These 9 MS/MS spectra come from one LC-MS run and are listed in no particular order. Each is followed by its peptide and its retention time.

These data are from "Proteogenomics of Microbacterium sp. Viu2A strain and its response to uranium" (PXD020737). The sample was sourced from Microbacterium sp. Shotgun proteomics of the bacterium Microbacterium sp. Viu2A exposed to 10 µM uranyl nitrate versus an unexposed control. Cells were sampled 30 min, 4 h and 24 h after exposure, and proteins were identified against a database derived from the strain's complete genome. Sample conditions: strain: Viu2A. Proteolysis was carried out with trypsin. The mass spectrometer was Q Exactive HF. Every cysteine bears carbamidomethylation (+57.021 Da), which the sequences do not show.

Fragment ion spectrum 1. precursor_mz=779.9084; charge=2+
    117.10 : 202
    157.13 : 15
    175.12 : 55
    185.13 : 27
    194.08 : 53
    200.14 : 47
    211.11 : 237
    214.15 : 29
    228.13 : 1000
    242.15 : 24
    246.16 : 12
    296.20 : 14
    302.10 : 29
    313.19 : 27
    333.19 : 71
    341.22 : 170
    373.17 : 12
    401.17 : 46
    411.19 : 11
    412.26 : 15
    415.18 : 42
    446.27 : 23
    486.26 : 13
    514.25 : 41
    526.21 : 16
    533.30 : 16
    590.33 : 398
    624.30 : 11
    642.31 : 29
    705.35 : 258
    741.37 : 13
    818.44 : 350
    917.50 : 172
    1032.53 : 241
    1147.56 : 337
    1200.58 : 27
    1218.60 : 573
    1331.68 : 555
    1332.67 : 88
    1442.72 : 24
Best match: VQIADDVIDGSISAR
Estimated probability: 0.99
Assignments:
m/z 175.12: y1 +R
m/z 246.16: y2 +A
m/z 333.19: y3 +S
m/z 446.27: y4 +I
m/z 533.30: y5 +S
m/z 590.33: y6 +G
m/z 705.35: y7 +D
m/z 818.44: y8 +I
m/z 917.50: y9 +V
m/z 1032.53: y10 +D
m/z 1147.56: y11 +D
m/z 1218.60: y12 +A
m/z 1331.68: y13 +I
m/z 228.13: b2 +VQ
m/z 341.22: b3 +I
m/z 412.26: b4 +A
m/z 642.31: b6 +DD
m/z 741.37: b7 +V
m/z 1200.58: y12-H2O
m/z 1442.72: y14-NH3
m/z 211.11: b2-NH3
m/z 624.30: b6-H2O
m/z 200.14: a2
m/z 157.13: IA-CO internal
m/z 185.13: IA internal
m/z 214.15: QI-CO internal
m/z 242.15: QI internal
m/z 302.10: ADD internal
m/z 313.19: QIA internal
m/z 373.17: IDGS internal
m/z 401.17: ADDV internal
m/z 415.18: IADD internal
tR = 77.8 min

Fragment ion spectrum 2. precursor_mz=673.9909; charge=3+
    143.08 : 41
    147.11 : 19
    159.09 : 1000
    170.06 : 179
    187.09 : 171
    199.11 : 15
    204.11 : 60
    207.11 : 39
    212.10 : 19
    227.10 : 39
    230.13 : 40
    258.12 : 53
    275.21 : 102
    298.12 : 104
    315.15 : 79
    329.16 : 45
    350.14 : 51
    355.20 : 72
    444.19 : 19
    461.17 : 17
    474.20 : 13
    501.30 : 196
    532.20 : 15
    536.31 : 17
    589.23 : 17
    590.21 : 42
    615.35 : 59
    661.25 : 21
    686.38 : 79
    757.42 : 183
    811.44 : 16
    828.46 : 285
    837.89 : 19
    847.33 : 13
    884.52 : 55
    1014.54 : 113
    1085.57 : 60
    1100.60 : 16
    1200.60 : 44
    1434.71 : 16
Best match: AAWQESFDAWAAANPEKK
Estimated probability: 0.99
Assignments:
m/z 147.11: y1 +K
m/z 275.21: y2 +K
m/z 501.30: y4 +PE
m/z 615.35: y5 +N
m/z 686.38: y6 +A
m/z 757.42: y7 +A
m/z 828.46: y8 +A
m/z 1014.54: y9 +W
m/z 1085.57: y10 +A
m/z 1200.60: y11 +D
m/z 1434.71: y13 +SF
m/z 143.08: b2 +AA
m/z 329.16: b3 +W
m/z 811.44: y8-NH3
m/z 837.89: y15-NH3^2+
m/z 199.11: PE-CO internal
m/z 212.10: NP internal
m/z 227.10: PE internal
m/z 230.13: AW-CO internal
m/z 258.12: AW internal
m/z 315.15: WQ internal
m/z 350.14: SFD internal
m/z 355.20: PEK internal
m/z 444.19: WQE internal
m/z 159.09: imm. W
tR = 85.5 min

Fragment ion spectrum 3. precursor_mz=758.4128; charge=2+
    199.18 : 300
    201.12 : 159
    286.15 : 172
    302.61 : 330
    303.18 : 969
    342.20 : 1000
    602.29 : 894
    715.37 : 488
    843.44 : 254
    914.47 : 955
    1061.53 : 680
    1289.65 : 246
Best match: LLDLFAQLPSDQR
Estimated probability: 0.99
Assignments:
m/z 303.18: y2 +QR
m/z 602.29: y5 +PSD
m/z 715.37: y6 +L
m/z 843.44: y7 +Q
m/z 914.47: y8 +A
m/z 1061.53: y9 +F
m/z 1289.65: y11 +DL
m/z 342.20: b3 +LLD
m/z 286.15: y2-NH3
m/z 199.18: a2
tR = 106.2 min

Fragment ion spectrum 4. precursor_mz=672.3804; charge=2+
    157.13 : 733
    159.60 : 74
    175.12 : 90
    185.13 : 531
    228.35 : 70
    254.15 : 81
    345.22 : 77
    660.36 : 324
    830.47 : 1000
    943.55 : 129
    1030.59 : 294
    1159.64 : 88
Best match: ALESLGISLDAVR
Estimated probability: 0.99
Assignments:
m/z 175.12: y1 +R
m/z 345.22: y3 +AV
m/z 660.36: y6 +SLD
m/z 830.47: y8 +GI
m/z 943.55: y9 +L
m/z 1030.59: y10 +S
m/z 185.13: b2 +AL
m/z 157.13: a2
tR = 92.1 min

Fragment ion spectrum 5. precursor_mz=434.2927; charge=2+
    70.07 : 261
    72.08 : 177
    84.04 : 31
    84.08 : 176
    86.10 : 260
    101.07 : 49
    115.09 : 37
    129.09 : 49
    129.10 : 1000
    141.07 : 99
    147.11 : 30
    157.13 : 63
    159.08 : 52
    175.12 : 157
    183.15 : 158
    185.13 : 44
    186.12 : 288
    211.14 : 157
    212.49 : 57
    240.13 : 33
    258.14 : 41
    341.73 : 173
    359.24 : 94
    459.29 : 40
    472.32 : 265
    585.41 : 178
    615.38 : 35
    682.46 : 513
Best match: GKPLLLAR
Estimated probability: 0.99
Assignments:
m/z 175.12: y1 +R
m/z 359.24: y3 +LA
m/z 472.32: y4 +L
m/z 585.41: y5 +L
m/z 682.46: y6 +P
m/z 341.73: y6^2+
m/z 186.12: b2 +GK
m/z 157.13: LA-CO internal
m/z 183.15: PL-CO internal
m/z 185.13: LA internal
m/z 211.14: PL internal
m/z 70.07: imm. P
m/z 84.08: imm. K-NH3
m/z 86.10: imm. L/I
tR = 32.5 min

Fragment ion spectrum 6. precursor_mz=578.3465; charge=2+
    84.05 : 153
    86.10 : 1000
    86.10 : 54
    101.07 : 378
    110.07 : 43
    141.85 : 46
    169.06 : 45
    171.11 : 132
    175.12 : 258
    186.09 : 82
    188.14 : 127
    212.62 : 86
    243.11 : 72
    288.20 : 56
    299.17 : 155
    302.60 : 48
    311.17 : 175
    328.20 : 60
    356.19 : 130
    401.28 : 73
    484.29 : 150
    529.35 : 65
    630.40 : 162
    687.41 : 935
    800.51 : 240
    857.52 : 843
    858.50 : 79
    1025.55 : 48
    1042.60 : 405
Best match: IGQGLGTQIIR
Estimated probability: 0.99
Assignments:
m/z 175.12: y1 +R
m/z 288.20: y2 +I
m/z 401.28: y3 +I
m/z 529.35: y4 +Q
m/z 630.40: y5 +T
m/z 687.41: y6 +G
m/z 800.51: y7 +L
m/z 857.52: y8 +G
m/z 1042.60: y10 +GQ
m/z 171.11: b2 +IG
m/z 299.17: b3 +Q
m/z 356.19: b4 +G
m/z 484.29: y9-H2O^2+
m/z 328.20: a4
m/z 186.09: GQ internal
m/z 243.11: GQG internal
m/z 84.05: imm. Q-NH3
m/z 86.10: imm. L/I
m/z 101.07: imm. Q
tR = 60.1 min

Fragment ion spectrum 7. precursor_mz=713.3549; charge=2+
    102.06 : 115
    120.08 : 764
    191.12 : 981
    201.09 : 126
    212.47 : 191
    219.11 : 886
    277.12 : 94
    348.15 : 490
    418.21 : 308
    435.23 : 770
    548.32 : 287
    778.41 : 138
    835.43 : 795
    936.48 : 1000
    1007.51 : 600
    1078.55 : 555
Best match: AFEAATGTEIPYR
Estimated probability: 0.99
Assignments:
m/z 435.23: y3 +PYR
m/z 548.32: y4 +I
m/z 778.41: y6 +TE
m/z 835.43: y7 +G
m/z 936.48: y8 +T
m/z 1007.51: y9 +A
m/z 1078.55: y10 +A
m/z 219.11: b2 +AF
m/z 348.15: b3 +E
m/z 418.21: y3-NH3
m/z 191.12: a2
m/z 201.09: EA internal
m/z 277.12: FE internal
m/z 102.06: imm. E
m/z 120.08: imm. F
tR = 63.5 min

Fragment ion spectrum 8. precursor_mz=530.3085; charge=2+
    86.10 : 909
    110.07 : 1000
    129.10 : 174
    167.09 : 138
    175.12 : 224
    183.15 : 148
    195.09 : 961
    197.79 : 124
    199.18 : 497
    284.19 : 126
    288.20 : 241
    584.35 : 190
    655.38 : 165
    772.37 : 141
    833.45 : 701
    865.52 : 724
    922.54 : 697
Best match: HGPIAIAAPGR
Estimated probability: 0.99
Assignments:
m/z 175.12: y1 +R
m/z 584.35: y6
m/z 655.38: y7 +A
m/z 865.52: y9 +PI
m/z 922.54: y10 +G
m/z 195.09: b2 +HG
m/z 167.09: a2
m/z 86.10: imm. L/I
m/z 110.07: imm. H
tR = 35.2 min

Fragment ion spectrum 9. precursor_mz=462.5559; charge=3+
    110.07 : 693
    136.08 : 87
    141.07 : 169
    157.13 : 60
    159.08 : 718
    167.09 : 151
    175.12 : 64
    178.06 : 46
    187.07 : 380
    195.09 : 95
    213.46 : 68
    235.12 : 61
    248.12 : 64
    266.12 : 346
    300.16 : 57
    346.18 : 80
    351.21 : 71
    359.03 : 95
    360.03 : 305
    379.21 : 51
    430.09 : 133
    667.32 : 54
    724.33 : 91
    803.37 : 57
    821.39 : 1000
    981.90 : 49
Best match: DALAGHPGGTYGGGR
Estimated probability: 0.99
Assignments:
m/z 175.12: y1 +R
m/z 346.18: y4 +GGG
m/z 667.32: y7 +GTY
m/z 724.33: y8 +G
m/z 821.39: y9 +P
m/z 187.07: b2 +DA
m/z 300.16: b3 +L
m/z 803.37: y9-H2O
m/z 159.08: a2
m/z 167.09: GH-CO internal
m/z 195.09: GH internal
m/z 235.12: HP internal
m/z 266.12: AGH internal
m/z 379.21: LAGH internal
m/z 110.07: imm. H
m/z 136.08: imm. Y
tR = 25.4 min